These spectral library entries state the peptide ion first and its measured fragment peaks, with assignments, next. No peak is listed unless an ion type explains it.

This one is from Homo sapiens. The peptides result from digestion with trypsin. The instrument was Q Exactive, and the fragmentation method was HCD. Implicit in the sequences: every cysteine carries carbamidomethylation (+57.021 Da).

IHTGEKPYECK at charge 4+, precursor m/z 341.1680
102.055 327 E immonium
110.072 661 H immonium
129.102 999 y1-H2O
130.086 196 y1-NH3
136.076 256 Y immonium
147.112 257 y1
251.150 306 b2
307.143 416 y2
348.654 237 y5++
412.701 110 y6++
416.860 486 y10+++
418.175 322 y3-H2O
436.185 117 y3
463.739 113 b8++
505.733 128 y8++
556.258 75 y9++
599.248 100 y4
678.296 79 y5-H2O
696.300 336 y5
ID confidence: 90%

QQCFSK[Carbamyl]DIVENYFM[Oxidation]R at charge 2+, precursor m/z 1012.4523
175.119 299 y1
239.114 161 b2-H2O
240.097 260 b2-NH3
257.124 411 b2
322.154 152 y2
399.143 113 b3-H2O
400.128 920 b3-NH3
417.155 223 b3
469.224 290 y3
547.198 364 b4-NH3
564.221 123 b4
632.282 297 y4
634.230 242 b5-NH3
682.328 134 y5-CH4SO
746.327 518 y5
811.372 290 y6-CH4SO
875.371 912 y6
910.439 341 y7-CH4SO
920.350 289 b7-NH3
974.440 999 y7
1003.449 574 precursor-H2O++
1023.525 148 y8-CH4SO
1087.519 362 y8
1138.556 293 y9-CH4SO
1202.552 803 y9
1356.631 112 y10-NH3
1373.665 141 y10
1396.686 164 y11-CH4SO
1443.656 259 y11-NH3
1750.759 130 y13-NH3
1767.781 154 y13
ID confidence: 90%

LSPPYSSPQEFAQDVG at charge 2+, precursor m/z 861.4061
120.081 913 F immonium
136.076 343 Y immonium
173.128 556 a2
175.107 131 y2
201.123 330 b2
315.129 500 internal AQD
355.159 235 internal PQE
358.177 478 internal PPY
400.182 164 y4-H2O
418.191 174 y4
445.208 207 internal SPPY
462.197 235 internal FAQD
532.239 296 internal PPYSS
558.292 236 b5
627.312 155 b6-H2O
645.327 388 b6
714.345 545 b7-H2O
732.356 999 b7
852.406 163 precursor-H2O++
957.457 143 b9
990.448 602 y9
1086.516 393 b10
1233.579 353 b11
1304.615 314 b12
1432.682 158 b13
1547.683 296 b14
ID confidence: 99%

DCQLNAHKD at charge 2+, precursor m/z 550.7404
84.045 195 Q-NH3 immonium
84.081 213 K-NH3 immonium
88.040 189 a1
101.071 569 Q immonium
110.072 692 H immonium
248.070 277 a2
262.140 999 y2
276.064 997 b2
399.197 528 y3
404.123 630 b3
404.210 180 y7-H2O++
470.231 263 y4
493.227 218 y8++
541.738 301 precursor-H2O++
542.233 337 precursor-NH3++
584.280 856 y5
697.360 712 y6
808.395 297 y7-NH3
ID confidence: 99%